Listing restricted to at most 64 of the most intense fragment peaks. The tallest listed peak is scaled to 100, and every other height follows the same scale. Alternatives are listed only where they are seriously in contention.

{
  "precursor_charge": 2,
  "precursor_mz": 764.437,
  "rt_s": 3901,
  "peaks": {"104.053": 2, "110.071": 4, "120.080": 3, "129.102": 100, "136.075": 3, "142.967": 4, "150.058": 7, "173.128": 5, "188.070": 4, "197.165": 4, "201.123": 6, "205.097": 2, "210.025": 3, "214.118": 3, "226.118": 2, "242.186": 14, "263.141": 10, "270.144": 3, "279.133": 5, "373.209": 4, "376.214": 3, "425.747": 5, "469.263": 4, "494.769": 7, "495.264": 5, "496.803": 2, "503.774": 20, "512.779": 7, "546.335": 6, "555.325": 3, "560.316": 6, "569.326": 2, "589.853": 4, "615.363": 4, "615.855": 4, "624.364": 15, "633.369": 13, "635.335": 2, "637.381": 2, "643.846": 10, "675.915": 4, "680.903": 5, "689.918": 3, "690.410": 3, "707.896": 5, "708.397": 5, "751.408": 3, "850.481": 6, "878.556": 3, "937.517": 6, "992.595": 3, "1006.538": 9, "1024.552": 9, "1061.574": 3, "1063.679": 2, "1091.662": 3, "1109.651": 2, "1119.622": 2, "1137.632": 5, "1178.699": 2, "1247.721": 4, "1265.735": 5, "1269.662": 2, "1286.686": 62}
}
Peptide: IKPQGRVVNVSSIM
Match probability: 99%
Next best: none found
Theoretical neutral mass: 1526.8603 Da
Share of listed intensity explained: 41%
Bonds covered: 9 of 13
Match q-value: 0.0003
From protein: Carbonyl reductase [NADPH] 1 (CBR1, P16152)
Protein positions: 129-142
Observed mass: 1526.859 Da
Order not fixed by the main ion series: P3-Q4, G5-V8
Matched peaks: 104.053 M immonium, 150.058 y1, 242.186 b2, 263.141 y2, 496.803 b9^2+, 546.335 b10^2+, 589.853 b11^2+, 624.364 b12-H2O^2+, 633.369 b12^2+, 635.335 y12-NH3^2+, 637.381 int PQGRVV, 643.846 y12^2+, 680.903 b13-H2O^2+, 707.896 y13^2+, 708.397 y13^2+ isotope, 878.556 b8, 992.595 b9, 1061.574 y10, 1091.662 b10, 1178.699 b11, 1247.721 b12-H2O, 1265.735 b12, 1269.662 y12-NH3, 1286.686 y12

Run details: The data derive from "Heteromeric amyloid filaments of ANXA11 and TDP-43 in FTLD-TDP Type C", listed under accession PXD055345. Origin (species): Homo sapiens. Sample conditions: material: prefrontal cortex, sarkosyl-insoluble filament extract; clinical group: FTLD-TDP type C; extract: sarkosyl-insoluble, chymotrypsin digest; fraction: 2. For digestion, chymotrypsin was used. The peptide ions were fragmented by HCD; the mass spectrometer was Q Exactive Plus.